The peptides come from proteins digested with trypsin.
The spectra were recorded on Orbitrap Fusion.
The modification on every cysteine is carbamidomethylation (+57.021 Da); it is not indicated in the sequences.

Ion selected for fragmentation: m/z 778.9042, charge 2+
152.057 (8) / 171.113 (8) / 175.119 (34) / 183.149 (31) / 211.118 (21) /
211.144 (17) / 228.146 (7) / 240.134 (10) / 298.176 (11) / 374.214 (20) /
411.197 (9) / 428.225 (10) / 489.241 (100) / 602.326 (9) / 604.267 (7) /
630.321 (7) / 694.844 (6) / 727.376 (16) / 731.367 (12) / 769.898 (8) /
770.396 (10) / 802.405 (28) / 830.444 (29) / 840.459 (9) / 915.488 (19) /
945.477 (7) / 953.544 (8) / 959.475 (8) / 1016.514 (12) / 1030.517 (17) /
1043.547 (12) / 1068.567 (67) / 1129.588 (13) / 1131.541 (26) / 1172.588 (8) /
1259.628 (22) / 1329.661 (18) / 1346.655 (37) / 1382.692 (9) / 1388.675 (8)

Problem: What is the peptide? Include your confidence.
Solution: ARAEVAELLDGQER
How sure: confident, 99%
Next best: nothing close

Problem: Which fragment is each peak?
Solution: y1 (175.119) | y4 (489.241) | y5 (604.267) | y7 (830.444) | y8 (959.475) | y9 (1030.517) | y10 (1129.588) | y12 (1329.661) | b2 (228.146) | b4 (428.225) | b7 (727.376) | b8 (840.459) | b9 (953.544) | b10 (1068.567) | b13 (1382.692) | b2-NH3 (211.118) | b4-NH3 (411.197) | p-H2O^2 (769.898) | p-NH3^2 (770.396) | int(VA) (171.113)
Apparently also in the isolation window: PLSSEQLAEIDAQR (2+), giving b2 (211.144) | b3 (298.176) | y3 (374.214) | y5 (602.326) | y6 (731.367) | y7 (802.405) | y8 (915.488) | y9 (1043.547) | y10 (1172.588) | y11 (1259.628) | y12 (1346.655)